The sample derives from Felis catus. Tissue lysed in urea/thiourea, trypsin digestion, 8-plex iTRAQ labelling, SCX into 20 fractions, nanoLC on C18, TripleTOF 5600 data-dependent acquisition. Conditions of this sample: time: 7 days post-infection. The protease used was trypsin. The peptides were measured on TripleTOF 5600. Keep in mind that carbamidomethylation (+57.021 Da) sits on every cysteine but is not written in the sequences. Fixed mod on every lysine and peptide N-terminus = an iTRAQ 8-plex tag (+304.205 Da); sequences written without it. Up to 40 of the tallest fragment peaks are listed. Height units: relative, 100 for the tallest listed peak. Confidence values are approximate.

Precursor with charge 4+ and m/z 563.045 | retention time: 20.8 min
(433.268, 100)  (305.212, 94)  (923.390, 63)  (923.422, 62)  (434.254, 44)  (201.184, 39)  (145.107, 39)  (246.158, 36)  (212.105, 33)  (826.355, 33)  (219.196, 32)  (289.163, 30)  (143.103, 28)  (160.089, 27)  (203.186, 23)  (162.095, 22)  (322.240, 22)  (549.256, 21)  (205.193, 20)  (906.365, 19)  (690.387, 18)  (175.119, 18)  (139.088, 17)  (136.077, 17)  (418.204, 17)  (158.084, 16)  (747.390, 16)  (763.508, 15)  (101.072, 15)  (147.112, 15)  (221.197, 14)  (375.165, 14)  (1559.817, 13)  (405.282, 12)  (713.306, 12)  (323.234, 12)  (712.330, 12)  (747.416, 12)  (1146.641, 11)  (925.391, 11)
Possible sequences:
1. QQEGFKPNYMENR 99%
Molecular formula: C84[13C]14H153N27[15N]2O29S; Share of listed intensity explained: 45%; Backbone bonds with an ion: 9 of 12; Taxon: Felis catus; Observed mass: 2248.151 Da; Order not shown by the fragments: Q2-E3, F5-K6, N8-Y9
Peak identities: 101.072: Imm-Q | 136.077: Imm-Y | 175.119: y1 | 289.163: y2 | 305.212: cleaved tag | 375.165: internal PNY | 405.282: a1 | 418.204: y3 | 433.268: b1 | 549.256: y4 | 747.390: b4 | 826.355: y6 | 906.365: y7-NH3 | 923.390: y7 | 1559.817: y10